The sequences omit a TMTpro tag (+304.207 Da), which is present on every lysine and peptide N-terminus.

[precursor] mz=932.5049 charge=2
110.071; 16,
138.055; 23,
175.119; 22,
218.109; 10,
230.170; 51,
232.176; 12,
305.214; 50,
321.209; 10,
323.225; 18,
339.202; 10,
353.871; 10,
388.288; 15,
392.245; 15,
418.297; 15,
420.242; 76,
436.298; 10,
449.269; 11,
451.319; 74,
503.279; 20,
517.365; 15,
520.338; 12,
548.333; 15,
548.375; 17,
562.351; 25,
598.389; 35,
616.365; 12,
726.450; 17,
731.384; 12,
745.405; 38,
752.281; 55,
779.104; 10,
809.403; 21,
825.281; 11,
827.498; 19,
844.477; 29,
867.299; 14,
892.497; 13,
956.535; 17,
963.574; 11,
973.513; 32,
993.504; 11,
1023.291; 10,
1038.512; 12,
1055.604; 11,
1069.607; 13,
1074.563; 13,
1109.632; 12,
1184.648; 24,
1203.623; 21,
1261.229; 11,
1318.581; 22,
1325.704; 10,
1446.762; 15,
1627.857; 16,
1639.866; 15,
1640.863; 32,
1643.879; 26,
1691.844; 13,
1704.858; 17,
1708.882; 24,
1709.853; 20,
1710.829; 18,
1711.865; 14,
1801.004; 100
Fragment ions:
| m/z | ion |
|---|---|
| 451.319 | y1 |
| 598.389 | y2 |
| 726.450 | y3 |
| 827.498 | y4 |
| 956.535 | y5 |
| 1055.604 | y6 |
| 1184.648 | y7 |
| 420.242 | b1 |
| 809.403 | b4 |
| 503.279 | b2-CH4SO |
| 616.365 | b3-CH4SO |
| 745.405 | b4-CH4SO |
| 844.477 | b5-CH4SO |
| 973.513 | b6-CH4SO |
| 1074.563 | b7-CH4SO |
| 392.245 | a1 |
| 305.214 | cleaved tag |
Best match: DM[Oxidation]IEVETQFK (prob. 0.99)
Elemental formula: C70[13C]14H136N14[15N]4O26S | Calculated mass: 1862.9945 Da | Precursor error: +0.4 ppm | Intensity explained: 36% | Bonds covered: 8 of 9 | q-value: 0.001 | Measured neutral mass: 1862.995 Da | Residues whose order the peaks leave open: M2-I3

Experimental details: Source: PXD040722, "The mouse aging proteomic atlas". The analysed material came from Mus musculus. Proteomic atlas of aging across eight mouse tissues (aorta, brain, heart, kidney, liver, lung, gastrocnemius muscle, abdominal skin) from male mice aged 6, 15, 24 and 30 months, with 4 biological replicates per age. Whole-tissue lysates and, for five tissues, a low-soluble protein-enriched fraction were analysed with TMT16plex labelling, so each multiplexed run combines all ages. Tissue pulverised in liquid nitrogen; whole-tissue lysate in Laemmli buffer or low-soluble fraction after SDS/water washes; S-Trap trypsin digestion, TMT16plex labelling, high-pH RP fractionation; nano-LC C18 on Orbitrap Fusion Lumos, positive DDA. The sample: strain: C57BL/6J; genotype: wild type; mixed in run: ages 6, 15, 24 and 30 months. The protease here was trypsin. The instrument used was Orbitrap Fusion Lumos.